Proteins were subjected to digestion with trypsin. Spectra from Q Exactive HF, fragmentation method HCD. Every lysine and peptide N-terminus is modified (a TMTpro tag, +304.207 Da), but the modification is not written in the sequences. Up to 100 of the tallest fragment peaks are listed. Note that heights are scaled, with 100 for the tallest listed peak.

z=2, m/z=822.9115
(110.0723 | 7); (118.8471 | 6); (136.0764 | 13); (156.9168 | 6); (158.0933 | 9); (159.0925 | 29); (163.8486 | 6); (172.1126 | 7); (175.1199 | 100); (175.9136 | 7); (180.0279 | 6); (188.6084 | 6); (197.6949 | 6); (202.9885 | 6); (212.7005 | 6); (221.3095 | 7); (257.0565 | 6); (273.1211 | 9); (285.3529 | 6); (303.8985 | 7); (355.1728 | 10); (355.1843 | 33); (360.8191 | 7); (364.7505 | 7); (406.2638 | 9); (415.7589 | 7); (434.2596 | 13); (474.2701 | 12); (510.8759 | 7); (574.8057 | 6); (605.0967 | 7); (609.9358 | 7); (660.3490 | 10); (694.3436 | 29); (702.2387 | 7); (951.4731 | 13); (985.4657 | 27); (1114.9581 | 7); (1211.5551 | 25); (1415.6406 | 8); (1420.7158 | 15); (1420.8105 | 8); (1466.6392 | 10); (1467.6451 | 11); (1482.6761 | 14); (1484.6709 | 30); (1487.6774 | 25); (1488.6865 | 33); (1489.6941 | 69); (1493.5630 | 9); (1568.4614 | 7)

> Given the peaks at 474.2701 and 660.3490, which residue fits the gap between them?
Observed difference: 186.0789. Matching residue: tryptophan (W). Residue mass: 186.0793.

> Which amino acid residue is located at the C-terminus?
R (arginine).

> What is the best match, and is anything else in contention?
1. EMEQYWAIDR 99%

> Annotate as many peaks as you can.
175.1199 (y1); 474.2701 (y4); 660.3490 (y5); 951.4731 (y7); 1211.5551 (y9); 434.2596 (b1); 694.3436 (b3); 985.4657 (b5); 158.0933 (y1-NH3); 273.1211 (y2-NH3); 406.2638 (a1); 136.0764 (imm(Y)); 159.0925 (imm(W))